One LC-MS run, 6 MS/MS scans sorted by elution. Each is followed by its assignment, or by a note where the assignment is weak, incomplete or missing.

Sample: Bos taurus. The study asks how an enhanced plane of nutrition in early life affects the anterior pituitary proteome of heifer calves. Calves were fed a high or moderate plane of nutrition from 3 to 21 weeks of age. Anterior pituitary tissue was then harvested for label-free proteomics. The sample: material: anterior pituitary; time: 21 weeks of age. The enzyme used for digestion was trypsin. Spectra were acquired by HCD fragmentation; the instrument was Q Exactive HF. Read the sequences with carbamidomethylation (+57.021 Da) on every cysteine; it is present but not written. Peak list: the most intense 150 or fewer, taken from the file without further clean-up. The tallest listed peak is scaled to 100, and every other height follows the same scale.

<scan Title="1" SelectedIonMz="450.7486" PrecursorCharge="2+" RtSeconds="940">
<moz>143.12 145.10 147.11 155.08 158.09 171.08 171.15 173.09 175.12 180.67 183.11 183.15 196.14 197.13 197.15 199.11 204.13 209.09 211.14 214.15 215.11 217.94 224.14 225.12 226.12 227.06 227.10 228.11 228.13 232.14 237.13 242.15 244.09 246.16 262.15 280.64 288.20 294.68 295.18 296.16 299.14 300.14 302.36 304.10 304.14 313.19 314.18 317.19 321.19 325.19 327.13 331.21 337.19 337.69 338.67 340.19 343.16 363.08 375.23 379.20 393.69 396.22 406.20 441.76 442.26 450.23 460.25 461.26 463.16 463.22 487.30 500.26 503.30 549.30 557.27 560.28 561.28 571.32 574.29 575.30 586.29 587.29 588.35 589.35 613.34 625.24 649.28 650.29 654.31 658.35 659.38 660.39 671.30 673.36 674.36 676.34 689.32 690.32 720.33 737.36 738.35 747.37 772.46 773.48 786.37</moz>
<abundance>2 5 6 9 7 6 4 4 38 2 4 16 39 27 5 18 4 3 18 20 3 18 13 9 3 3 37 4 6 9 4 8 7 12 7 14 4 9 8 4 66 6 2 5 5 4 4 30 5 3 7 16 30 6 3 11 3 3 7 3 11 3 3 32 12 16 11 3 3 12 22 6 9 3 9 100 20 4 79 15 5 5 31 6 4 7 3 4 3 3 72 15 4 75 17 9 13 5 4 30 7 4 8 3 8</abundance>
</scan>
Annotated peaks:
y5 560.28
y6 673.36
y1 175.12
y3 317.19
y6 2+ 337.19
y5 isotope 561.28
y6 isotope 674.36
y5 2+ 280.64
y2 246.16
y1-NH3 158.09
y6 2+ isotope 337.69
b2 228.13
Proposed peptides:
  NILENAAR (35%)
Probable co-eluting peptide: YYNEVGR, 2+, precursor 450.71. Ions: y2 232.14, b2 327.13, y3 331.21, y4 460.25, y5 574.29, y6 737.36

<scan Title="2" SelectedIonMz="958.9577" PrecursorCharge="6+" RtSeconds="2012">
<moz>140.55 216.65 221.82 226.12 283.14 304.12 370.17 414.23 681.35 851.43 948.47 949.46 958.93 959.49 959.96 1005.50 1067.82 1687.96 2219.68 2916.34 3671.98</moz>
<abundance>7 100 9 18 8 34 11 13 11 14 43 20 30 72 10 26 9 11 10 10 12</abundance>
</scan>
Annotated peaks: none made
Proposed peptides: unassigned

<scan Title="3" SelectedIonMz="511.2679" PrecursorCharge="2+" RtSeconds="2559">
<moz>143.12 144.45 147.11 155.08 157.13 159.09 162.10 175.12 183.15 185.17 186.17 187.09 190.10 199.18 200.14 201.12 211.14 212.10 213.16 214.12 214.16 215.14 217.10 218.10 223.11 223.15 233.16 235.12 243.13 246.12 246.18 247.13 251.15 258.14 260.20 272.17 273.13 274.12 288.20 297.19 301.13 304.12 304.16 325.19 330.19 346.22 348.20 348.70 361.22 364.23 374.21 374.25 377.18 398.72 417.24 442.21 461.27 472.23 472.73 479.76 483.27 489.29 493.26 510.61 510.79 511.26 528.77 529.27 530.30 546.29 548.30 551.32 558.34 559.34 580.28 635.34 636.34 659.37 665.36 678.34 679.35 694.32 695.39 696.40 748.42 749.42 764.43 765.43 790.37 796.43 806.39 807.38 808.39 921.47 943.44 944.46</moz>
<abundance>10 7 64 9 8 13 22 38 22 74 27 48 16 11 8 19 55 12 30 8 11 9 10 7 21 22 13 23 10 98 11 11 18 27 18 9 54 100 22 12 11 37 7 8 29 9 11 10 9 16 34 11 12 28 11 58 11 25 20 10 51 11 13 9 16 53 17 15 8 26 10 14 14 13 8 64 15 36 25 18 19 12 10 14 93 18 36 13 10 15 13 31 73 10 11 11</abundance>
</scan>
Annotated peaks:
b2 274.12
a2 246.12
y7 748.42
y1 147.11
y6 635.34
y2 260.20
y7 isotope 749.42
y6 isotope 636.34
immonium W 159.09
a2 isotope 247.13
y4 461.27
y5 548.30
y5-H2O 530.30
Proposed peptides:
  SWLSSSNLK (85%)

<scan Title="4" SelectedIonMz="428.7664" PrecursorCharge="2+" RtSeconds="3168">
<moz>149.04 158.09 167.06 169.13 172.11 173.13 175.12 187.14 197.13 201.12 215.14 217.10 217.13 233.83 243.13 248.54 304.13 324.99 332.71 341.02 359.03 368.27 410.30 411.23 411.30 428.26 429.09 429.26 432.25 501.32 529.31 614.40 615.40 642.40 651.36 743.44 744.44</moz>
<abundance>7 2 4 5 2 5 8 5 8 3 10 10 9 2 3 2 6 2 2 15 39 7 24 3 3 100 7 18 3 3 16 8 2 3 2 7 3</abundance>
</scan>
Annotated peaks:
y5 529.31
b2 215.14
b2-H2O 197.13
y1 175.12
y7 743.44
a2 187.14
y6 642.40
y7 isotope 744.44
y4 432.25
y1-NH3 158.09
Proposed peptides:
  ITLPSIGR (90%)

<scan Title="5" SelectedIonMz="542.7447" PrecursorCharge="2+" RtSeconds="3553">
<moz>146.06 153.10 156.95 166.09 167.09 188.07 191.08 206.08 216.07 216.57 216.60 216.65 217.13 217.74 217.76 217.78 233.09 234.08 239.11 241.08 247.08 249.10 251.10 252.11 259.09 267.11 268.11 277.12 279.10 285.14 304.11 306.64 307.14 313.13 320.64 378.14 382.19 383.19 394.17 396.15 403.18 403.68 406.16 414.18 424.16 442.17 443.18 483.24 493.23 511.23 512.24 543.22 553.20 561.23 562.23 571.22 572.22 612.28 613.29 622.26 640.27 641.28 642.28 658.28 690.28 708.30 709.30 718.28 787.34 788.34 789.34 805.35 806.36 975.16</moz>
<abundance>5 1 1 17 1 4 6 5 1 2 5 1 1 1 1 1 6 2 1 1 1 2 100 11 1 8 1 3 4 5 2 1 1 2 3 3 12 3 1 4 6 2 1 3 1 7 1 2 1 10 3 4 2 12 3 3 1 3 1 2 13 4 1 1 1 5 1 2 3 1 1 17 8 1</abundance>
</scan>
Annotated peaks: none made
Proposed peptides: unassigned

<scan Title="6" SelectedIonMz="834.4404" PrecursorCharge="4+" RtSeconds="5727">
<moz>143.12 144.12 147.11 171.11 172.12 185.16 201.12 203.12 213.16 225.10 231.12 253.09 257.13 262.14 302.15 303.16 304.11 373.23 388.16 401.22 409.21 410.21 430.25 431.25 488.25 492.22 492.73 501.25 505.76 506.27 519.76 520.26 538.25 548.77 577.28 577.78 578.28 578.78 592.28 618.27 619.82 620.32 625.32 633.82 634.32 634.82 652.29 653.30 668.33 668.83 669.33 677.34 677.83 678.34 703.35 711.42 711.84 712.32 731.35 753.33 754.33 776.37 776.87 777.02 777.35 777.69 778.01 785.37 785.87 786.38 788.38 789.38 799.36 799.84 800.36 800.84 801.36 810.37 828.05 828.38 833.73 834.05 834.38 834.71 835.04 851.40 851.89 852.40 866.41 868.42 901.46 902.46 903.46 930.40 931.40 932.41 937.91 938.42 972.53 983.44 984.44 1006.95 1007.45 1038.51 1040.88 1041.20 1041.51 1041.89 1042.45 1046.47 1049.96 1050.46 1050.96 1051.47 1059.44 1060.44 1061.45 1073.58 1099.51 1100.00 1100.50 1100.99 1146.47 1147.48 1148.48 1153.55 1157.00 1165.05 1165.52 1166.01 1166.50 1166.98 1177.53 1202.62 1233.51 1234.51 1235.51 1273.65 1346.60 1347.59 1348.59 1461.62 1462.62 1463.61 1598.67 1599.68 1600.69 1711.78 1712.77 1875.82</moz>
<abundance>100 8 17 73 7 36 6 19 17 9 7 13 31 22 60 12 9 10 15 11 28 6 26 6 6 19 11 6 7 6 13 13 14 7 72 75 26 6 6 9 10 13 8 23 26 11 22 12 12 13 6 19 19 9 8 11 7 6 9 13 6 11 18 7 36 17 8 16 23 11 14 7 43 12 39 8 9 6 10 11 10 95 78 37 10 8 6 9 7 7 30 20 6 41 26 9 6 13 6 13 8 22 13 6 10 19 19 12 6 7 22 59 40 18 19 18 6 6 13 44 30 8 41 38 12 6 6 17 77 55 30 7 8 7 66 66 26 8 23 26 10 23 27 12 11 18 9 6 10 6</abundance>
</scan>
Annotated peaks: none made
Proposed peptides: no reliable match
A peptide near this m/z would explain some peaks: AVMVSHYIHDLSSEMFNEFDK, 3+, precursor 833.72. Ions: y1 147.11, b2 171.11, y2 262.14, b3 302.15, b4 401.22, y3 409.21, b5 488.25, y4 538.25, b6 625.32, y5 652.29, b7 788.38, y6 799.36, b8 901.46, y7 930.40, b9 1038.51, y8 1059.44, y9 1146.47, b10 1153.55, y10 1233.51, y11 1346.60, y12 1461.62